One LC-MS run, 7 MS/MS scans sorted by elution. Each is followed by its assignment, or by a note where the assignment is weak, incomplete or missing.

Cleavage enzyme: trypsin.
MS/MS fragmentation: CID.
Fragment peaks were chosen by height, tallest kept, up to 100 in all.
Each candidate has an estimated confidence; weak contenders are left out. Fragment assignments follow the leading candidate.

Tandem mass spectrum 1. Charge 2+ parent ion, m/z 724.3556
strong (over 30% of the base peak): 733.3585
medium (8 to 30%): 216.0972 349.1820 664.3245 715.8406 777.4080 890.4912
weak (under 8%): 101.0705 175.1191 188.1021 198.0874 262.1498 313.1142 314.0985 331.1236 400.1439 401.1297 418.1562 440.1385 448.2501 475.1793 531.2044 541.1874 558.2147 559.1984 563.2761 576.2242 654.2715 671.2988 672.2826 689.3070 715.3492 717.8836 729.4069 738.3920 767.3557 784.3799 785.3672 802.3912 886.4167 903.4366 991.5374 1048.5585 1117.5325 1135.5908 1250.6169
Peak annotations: a1 101.0705 | y1 175.1191 | a2 188.1021 | b2-H2O 198.0874 | b2 216.0972 | y2 262.1498 | b3-H2O 313.1142 | b3-NH3 314.0985 | b3 331.1236 | y3 349.1820 | b4 400.1439 | b5-NH3 440.1385 | y4 448.2501 | b6-NH3 541.1874 | b6 558.2147 | y5 563.2761 | b7-NH3 654.2715 | y6 664.3245 | b7 671.2988 | precursor-H2O++ 715.3492 | precursor-NH3++ 715.8406 | b8-NH3 767.3557 | y7 777.4080 | b8 784.3799 | y8 890.4912 | y9 991.5374 | y10 1048.5585
Best match: QSDS[Dehydrated]GTLITDVSSR [55%] / QS[Dehydrated]DSGTLITDVSSR [10%] / QSDSGT[Dehydrated]LITDVSSR [10%] / another sequence or form [25%]

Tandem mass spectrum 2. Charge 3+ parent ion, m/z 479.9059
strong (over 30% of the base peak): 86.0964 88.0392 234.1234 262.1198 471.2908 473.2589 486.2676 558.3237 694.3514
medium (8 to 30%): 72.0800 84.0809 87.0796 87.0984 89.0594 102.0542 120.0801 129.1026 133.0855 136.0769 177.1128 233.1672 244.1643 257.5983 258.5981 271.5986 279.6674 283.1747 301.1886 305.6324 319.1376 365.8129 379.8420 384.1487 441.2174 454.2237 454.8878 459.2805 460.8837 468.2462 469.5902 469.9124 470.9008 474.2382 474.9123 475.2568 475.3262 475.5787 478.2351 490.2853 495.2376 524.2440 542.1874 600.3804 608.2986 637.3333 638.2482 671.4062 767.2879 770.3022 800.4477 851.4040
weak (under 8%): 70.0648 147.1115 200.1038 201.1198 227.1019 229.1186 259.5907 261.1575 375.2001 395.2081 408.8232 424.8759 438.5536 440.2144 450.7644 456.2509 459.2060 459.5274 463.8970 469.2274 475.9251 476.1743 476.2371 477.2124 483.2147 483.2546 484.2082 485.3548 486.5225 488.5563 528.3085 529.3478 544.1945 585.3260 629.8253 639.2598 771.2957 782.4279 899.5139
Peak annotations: immonium P 70.0648 | immonium V 72.0800 | immonium K-NH3 84.0809 | immonium L/I 86.0964 | immonium L/I isotope 87.0984 | immonium E 102.0542 | y1-H2O 129.1026 | y1 147.1115 | y2 244.1643 | y6++ 279.6674 | y3-H2O 283.1747 | y3 301.1886 | b6++ 384.1487 | y5 471.2908 | b8++ 484.2082 | y6 558.3237 | b5 638.2482 | y7 671.4062 | b6 767.2879 | y8-H2O 782.4279 | y8 800.4477 | y9 899.5139
Best match: IRSEVEISGIGPK with an iron(III) ion in place of three protons (+52.911 Da); the site is not settled [90%]

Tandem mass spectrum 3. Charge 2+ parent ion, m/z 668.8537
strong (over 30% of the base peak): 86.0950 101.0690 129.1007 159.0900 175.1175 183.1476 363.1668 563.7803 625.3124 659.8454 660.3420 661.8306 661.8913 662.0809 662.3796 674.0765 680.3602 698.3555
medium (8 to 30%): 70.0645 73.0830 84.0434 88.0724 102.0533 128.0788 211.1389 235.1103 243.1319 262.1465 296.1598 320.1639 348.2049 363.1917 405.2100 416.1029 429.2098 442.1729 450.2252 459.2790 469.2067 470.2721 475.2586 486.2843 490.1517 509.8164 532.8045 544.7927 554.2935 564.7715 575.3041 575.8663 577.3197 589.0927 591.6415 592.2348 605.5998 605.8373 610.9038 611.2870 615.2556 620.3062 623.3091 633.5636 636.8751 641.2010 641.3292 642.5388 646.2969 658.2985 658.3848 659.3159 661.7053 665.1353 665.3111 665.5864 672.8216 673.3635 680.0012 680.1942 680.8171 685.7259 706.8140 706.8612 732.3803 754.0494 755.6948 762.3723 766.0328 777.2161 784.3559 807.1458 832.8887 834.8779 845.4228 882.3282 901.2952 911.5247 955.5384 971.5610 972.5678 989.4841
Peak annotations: nothing assigned
Best match: no peptide assigned

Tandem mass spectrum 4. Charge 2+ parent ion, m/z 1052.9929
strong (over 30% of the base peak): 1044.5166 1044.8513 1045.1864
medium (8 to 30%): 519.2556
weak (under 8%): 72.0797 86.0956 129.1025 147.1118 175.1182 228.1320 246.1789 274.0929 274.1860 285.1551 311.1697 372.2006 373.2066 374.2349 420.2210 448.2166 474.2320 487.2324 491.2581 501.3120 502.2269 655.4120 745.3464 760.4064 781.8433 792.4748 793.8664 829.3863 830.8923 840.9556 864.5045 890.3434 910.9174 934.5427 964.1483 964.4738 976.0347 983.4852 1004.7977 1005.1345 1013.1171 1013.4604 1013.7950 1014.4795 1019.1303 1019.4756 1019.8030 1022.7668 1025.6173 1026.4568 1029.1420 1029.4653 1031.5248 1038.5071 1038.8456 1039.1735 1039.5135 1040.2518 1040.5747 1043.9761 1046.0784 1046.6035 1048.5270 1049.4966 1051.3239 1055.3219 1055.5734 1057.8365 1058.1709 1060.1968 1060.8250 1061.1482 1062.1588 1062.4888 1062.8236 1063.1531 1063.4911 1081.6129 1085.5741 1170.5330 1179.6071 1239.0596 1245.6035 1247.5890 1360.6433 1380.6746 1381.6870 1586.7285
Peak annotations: immonium V 72.0797 | immonium L/I 86.0956 | y1 175.1182 | y2 274.1860 | b3 285.1551 | a4 420.2210 | b4 448.2166 | a5 491.2581 | y4 501.3120 | b5-NH3 502.2269 | b5 519.2556 | b7 745.3464 | y6 760.4064 | y13++ 793.8664 | y14++ 829.3863 | y15++ 910.9174 | precursor-H2O++ 1043.9761 | y9 1085.5741 | y10 1245.6035 | y11 1360.6433 | y13 1586.7285
Best match: GNIYAPEDC[Carbamidomethyl]PDLC[Carbamidomethyl]VNIVR [90%]
Calculated mass: 2103.9718 Da
Backbone bonds with an ion: 10 of 17

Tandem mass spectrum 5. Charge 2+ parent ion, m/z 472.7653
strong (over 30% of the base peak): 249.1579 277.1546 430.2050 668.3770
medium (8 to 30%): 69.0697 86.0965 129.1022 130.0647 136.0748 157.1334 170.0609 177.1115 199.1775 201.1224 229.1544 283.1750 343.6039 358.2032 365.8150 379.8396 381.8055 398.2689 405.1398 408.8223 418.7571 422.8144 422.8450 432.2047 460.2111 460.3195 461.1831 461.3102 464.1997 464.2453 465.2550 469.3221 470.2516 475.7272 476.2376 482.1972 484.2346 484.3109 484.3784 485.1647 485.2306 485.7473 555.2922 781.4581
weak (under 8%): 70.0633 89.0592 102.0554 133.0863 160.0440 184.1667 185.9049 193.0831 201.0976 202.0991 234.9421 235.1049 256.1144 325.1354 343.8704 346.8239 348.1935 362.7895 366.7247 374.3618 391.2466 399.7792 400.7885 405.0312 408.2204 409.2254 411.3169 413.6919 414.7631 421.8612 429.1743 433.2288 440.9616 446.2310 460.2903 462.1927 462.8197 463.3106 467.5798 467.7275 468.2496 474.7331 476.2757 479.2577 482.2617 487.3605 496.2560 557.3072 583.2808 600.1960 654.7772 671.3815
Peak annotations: immonium L/I 86.0965 | y1-H2O 129.1022 | immonium Y 136.0748 | a2 249.1579 | b2 277.1546 | y3 408.2204 | y4 555.2922 | y5 668.3770 | y6 781.4581
Best match: YIIFFNK [90%]
Calculated mass: 943.5167 Da
Backbone bonds with an ion: 4 of 6

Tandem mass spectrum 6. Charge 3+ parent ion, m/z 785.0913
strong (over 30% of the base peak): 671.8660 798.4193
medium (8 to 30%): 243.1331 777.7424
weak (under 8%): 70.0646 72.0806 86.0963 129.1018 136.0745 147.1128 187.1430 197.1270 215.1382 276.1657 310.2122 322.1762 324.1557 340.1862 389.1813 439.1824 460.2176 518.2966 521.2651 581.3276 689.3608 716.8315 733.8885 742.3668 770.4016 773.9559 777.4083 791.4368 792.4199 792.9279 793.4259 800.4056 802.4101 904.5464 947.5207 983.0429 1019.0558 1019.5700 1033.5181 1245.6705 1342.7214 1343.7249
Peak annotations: immonium P 70.0646 | immonium V 72.0806 | immonium L/I 86.0963 | y1-H2O 129.1018 | immonium Y 136.0745 | y1 147.1128 | b4 389.1813 | b5 460.2176 | b16-NH3++ 802.4101 | y18++ 947.5207 | y19++ 983.0429
Best match: PGYAAGASELPLKVHETAVMALK [60%] / another sequence or form [40%]

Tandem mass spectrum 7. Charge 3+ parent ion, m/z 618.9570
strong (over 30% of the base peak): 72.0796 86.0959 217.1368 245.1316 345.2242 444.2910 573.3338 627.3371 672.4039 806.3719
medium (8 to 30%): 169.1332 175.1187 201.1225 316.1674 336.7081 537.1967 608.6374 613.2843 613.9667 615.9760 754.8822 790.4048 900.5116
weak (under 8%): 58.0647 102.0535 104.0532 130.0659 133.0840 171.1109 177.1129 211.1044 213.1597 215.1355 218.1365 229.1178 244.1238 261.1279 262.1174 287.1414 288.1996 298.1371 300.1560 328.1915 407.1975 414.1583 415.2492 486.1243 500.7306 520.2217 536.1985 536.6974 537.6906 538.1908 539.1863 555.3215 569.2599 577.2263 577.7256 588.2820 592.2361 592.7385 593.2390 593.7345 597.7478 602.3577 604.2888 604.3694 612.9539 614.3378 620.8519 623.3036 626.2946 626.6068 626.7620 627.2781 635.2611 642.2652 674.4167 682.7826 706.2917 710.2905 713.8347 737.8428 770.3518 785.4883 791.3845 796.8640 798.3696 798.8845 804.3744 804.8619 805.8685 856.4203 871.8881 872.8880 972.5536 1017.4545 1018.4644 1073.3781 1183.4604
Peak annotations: immonium V 72.0796 | immonium L/I 86.0959 | immonium E 102.0535 | immonium M 104.0532 | internal VA 171.1109 | y1 175.1187 | internal VE-CO 201.1225 | internal LV 213.1597 | a2 217.1368 | internal VE 229.1178 | b2 245.1316 | y2 288.1996 | b3 316.1674 | y6++ 336.7081 | y3 345.2242 | y4 444.2910 | y5-H2O 555.3215 | y5 573.3338 | b6 588.2820 | precursor-H2O+++ 612.9539 | precursor-NH3+++ 613.2843 | y6 672.4039 | y15++ 770.3518 | y7 785.4883 | y16-H2O++ 796.8640 | y16++ 805.8685 | b12 1183.4604
Best match: LMANSAGSVADLVEVGIR with an iron(III) ion in place of three protons (+52.911 Da); the site is not settled [90%]